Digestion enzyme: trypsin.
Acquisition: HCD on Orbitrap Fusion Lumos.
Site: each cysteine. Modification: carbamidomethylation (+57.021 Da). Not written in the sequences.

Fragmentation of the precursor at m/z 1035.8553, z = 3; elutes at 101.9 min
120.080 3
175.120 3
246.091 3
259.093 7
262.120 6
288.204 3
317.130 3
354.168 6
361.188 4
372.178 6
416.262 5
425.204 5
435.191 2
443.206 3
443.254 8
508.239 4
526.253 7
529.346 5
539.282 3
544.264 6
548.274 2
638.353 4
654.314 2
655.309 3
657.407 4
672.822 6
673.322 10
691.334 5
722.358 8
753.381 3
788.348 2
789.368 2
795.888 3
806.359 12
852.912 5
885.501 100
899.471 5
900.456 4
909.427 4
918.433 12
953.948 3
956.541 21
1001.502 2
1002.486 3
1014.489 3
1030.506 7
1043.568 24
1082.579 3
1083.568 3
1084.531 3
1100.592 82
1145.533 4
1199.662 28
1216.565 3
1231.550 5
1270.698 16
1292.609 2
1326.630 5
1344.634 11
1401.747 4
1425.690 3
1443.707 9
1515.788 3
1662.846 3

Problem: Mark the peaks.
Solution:
  175.120 y1
  288.204 y2
  416.262 y3
  529.346 y4
  657.407 y5
  885.501 y7
  443.254 y7++
  956.541 y8
  1043.568 y9
  1100.592 y10
  1199.662 y11
  1270.698 y12
  1401.747 y13
  1515.788 y14
  1662.846 y15
  259.093 b2
  372.178 b3
  544.264 b5
  691.334 b6
  806.359 b7
  1002.486 b9
  1231.550 b11
  1344.634 b12
  1443.707 b13
  1082.579 y10-H2O
  1083.568 y10-NH3
  354.168 b3-H2O
  425.204 b4-H2O
  526.253 b5-H2O
  673.322 b6-H2O
  788.348 b7-H2O
  1326.630 b12-H2O
  1425.690 b13-H2O
  246.091 int. NM
  262.120 int. FN
  317.130 int. NMA
  361.188 int. VFN
  435.191 int. ATFD
  539.282 int. PVDNI
  638.353 int. PVDNIV
  120.080 immonium F

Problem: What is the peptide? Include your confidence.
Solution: EELATFDPVDNIVFNMAVGSAPMQLQLR, probability 0.99

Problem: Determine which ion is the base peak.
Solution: m/z 885.501 represents y7, namely the last 7 residues (PMQLQLR), charge 1+.